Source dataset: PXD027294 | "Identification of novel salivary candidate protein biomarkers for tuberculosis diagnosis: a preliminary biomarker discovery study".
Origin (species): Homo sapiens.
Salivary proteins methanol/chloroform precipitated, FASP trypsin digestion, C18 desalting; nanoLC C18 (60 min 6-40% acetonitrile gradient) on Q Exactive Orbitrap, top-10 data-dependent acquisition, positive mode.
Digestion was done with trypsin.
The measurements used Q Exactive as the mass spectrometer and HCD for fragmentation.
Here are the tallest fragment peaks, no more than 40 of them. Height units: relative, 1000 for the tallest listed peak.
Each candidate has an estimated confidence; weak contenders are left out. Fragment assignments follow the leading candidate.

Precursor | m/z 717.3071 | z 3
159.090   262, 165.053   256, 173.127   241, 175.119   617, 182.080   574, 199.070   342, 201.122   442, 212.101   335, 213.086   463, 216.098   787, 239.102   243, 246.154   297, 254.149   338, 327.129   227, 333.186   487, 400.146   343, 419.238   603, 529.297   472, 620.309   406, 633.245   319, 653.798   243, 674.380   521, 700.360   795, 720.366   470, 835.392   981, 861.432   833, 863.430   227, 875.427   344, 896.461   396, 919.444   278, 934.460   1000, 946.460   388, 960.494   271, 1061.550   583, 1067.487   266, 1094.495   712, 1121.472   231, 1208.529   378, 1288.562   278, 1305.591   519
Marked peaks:
y1 182.080
b2-NH3 199.070
b2 216.098
y2 239.102
b3-NH3 327.129
b6 633.245
y6 720.366
y7 835.392
y8 934.460
y9 1094.495
y10 1208.529
y11-NH3 1288.562
y11 1305.591
Candidate sequences:
1. SQQSSDPDPNC[+57.0215]VDRPVEGY (secure, 99%)
Modified residues: carbamidomethylation on C11
Molecular formula: C87H132N26O36S
Calculated mass: 2148.9018 Da
Share of listed intensity explained: 38%
Backbone bonds with an ion: 10 of 18
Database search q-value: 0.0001
Taxon: Homo sapiens
Measured neutral mass: 2148.899 Da
Order not fixed by the main ion series: S1-Q2, Q3-D6, P7-D8, R14-E17